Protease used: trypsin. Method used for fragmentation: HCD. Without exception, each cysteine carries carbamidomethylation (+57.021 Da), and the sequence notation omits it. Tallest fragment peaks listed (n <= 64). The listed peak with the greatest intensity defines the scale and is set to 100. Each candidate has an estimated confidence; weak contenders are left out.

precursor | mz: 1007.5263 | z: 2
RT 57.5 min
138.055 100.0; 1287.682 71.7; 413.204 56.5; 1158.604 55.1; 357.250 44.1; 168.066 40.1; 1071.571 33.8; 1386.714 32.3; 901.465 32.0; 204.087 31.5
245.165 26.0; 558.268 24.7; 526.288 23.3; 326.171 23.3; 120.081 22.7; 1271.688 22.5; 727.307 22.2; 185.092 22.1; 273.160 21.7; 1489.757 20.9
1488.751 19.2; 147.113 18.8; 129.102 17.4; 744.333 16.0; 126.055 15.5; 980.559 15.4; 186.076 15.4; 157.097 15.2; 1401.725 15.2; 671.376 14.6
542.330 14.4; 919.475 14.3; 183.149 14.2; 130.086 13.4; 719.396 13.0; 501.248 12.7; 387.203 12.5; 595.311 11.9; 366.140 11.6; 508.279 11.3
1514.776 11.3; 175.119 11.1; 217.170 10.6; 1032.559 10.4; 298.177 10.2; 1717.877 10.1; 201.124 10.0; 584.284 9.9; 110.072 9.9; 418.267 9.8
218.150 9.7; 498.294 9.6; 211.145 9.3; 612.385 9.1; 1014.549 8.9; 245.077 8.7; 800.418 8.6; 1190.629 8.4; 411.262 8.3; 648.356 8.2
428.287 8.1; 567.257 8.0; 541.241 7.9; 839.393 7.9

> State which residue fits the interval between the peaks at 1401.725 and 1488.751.
The interval measures 87.026 and matches serine (S), residue mass 87.032.

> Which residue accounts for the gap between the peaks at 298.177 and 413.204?
The peaks are 115.027 apart, matching aspartate (D) with residue mass 115.027.

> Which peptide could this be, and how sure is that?
SPIDLSNPSALEAATESLAK
Confidence in the match: good, 90%

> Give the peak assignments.
1287.682: y13
413.204: b4
901.465: y9-H2O
526.288: b5
326.171: PID internal
185.092: b2
1489.757: y15 isotope
1488.751: y15
147.113: y1
129.102: y1-H2O
157.097: a2
1401.725: y14
919.475: y9
130.086: y1-NH3
719.396: y7
595.311: b6-H2O
508.279: b5-H2O
1032.559: y10
298.177: b3
201.124: y2-NH3
418.267: y4
218.150: y2
498.294: a5
1014.549: y10-H2O
1190.629: y12
648.356: y6

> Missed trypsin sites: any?
None.

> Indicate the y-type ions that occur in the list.
y1, y2, y4, y6, y7, y9, y10, y12, y13, y14 and y15.

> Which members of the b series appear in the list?
b2, b3, b4 and b5.

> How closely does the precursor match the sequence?
+5.7 ppm, based on a calculated m/z of 1007.5206.